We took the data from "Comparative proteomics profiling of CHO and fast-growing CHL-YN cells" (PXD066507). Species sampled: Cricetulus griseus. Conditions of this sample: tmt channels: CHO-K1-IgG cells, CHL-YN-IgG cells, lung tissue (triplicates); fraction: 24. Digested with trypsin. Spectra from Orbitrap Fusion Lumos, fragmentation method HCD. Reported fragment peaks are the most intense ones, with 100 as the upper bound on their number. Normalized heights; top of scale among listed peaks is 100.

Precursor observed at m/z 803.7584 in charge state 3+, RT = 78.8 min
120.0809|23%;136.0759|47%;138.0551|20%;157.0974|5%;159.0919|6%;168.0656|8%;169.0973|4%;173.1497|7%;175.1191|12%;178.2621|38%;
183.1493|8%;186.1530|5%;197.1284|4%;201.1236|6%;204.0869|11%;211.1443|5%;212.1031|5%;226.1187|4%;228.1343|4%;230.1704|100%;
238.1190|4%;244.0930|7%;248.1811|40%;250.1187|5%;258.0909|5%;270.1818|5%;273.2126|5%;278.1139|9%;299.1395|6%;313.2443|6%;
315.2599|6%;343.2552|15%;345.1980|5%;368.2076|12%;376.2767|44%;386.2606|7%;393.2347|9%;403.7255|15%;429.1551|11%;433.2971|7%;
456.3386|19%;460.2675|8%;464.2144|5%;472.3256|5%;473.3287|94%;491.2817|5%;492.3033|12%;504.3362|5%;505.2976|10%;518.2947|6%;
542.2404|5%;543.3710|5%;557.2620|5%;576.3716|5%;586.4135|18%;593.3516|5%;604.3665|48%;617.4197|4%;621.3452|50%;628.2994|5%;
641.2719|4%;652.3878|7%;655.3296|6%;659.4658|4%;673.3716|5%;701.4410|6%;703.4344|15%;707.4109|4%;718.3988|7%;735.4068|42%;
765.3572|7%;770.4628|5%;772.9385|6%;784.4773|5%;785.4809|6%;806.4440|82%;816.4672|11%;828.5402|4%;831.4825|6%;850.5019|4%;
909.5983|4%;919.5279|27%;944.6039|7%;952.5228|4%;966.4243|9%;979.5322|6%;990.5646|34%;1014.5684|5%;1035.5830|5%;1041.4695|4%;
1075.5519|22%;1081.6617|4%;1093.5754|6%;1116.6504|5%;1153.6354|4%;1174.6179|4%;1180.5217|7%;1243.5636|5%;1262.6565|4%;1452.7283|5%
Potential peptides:
#1 (tmt)-GFAVMALAYYNYDDLPK(tmt): 99%
Precursor mass error: +1.7 ppm | Explained intensity: 50% | Bond coverage: 14 of 16 | Stretches of unproven order: G1-A3
Fragment annotation:
mz,ion
120.0809,immonium F
136.0759,immonium Y
183.1493,internal LP-28
211.1443,internal LP
230.1704,whole tag
250.1187,internal YN-28
278.1139,internal YN
376.2767,y1
473.3287,y2
505.2976,b3
576.3716,a4
586.4135,y3
604.3665,b4
701.4410,y4
707.4109,a5
735.4068,b5
806.4440,b6
816.4672,y5
919.5279,b7
979.5322,y6
990.5646,b8
1093.5754,y7
1153.6354,b9